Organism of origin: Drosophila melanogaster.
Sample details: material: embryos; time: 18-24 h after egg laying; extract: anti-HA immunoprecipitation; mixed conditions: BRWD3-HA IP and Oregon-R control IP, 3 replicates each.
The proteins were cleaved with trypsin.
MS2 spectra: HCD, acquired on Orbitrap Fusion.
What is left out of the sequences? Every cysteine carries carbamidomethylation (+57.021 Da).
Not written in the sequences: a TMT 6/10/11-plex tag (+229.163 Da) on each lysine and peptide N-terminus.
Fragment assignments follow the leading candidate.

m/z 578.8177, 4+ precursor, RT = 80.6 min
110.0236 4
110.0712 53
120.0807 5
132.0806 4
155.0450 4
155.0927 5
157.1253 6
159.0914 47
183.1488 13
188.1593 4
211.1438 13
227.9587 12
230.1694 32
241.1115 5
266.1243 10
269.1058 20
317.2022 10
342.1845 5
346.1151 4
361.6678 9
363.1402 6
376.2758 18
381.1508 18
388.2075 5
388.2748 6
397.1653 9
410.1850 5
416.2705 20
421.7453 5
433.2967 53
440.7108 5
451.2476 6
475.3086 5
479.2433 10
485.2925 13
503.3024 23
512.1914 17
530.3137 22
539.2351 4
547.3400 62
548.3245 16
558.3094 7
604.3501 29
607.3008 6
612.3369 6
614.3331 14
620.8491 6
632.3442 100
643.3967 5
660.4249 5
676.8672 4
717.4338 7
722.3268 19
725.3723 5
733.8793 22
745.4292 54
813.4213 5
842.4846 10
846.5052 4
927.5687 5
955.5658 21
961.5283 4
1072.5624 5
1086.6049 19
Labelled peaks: y1+ (376.2758), y2+ (433.2967), y3+ (547.3400), y4+ (660.4249), y5+ (846.5052), y6+ (961.5283), b1+ (317.2022), b2+ (416.2705), b3+ (503.3024), b4+ (632.3442), b5+ (745.4292), b6+ (842.4846), b7+ (955.5658), b8+ (1086.6049), b9++ (612.3369), b11++ (733.8793), y3-NH3+ (530.3137), y4-NH3+ (643.3967), y7-NH3+ (1072.5624), b3-H2O+ (485.2925), b4-H2O+ (614.3331), b11-NH3++ (725.3723), a2+ (388.2748), a3+ (475.3086), a4+ (604.3501), a5+ (717.4338), a7+ (927.5687), internal LP-CO (183.1488), internal LP (211.1438), internal MH-CO (241.1115), internal HQ (266.1243), internal MH (269.1058), internal PIM (342.1845), internal HQD (381.1508), internal MHQ (397.1653), internal PIMH (479.2433), internal MHQD (512.1914), internal PIMHQ (607.3008), internal PIMHQD (722.3268), H immonium (110.0712), W immonium (159.0914), tag ion (230.1694)
First choice: SVSELPIMHQDWLNGK
Estimated probability: 99%
Calculated mass: 2311.2400 Da
Precursor mass error: +0.7 ppm
Explained intensity: 86%
Bonds covered: 15 of 15
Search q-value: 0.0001
Order not shown by the fragments: none